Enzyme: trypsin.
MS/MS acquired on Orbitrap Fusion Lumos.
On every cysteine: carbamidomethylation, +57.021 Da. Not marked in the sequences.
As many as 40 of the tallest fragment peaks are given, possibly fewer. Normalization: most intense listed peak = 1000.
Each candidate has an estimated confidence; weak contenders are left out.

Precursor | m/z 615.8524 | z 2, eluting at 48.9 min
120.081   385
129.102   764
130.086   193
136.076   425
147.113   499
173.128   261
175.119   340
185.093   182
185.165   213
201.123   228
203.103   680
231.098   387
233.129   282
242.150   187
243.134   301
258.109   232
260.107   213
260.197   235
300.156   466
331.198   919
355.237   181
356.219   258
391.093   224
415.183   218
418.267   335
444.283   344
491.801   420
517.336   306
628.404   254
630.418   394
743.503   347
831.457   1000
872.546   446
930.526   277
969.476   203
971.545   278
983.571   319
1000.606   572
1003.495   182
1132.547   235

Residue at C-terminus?
K = lysine.

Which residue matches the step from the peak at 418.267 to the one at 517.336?
Peak-to-peak difference 99.069; matches valine (V), residue mass 99.068.

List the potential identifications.
TEQEILVTGIK [99%]

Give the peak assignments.
* 147.11 = y1
* 260.20 = y2
* 418.27 = y4
* 517.34 = y5
* 630.42 = y6
* 743.50 = y7
* 872.55 = y8
* 1000.61 = y9
* 231.10 = b2
* 129.10 = y1-18
* 130.09 = y1-17
* 983.57 = y9-17
* 491.80 = y9-18^2
* 203.10 = a2
* 356.22 = internal EIL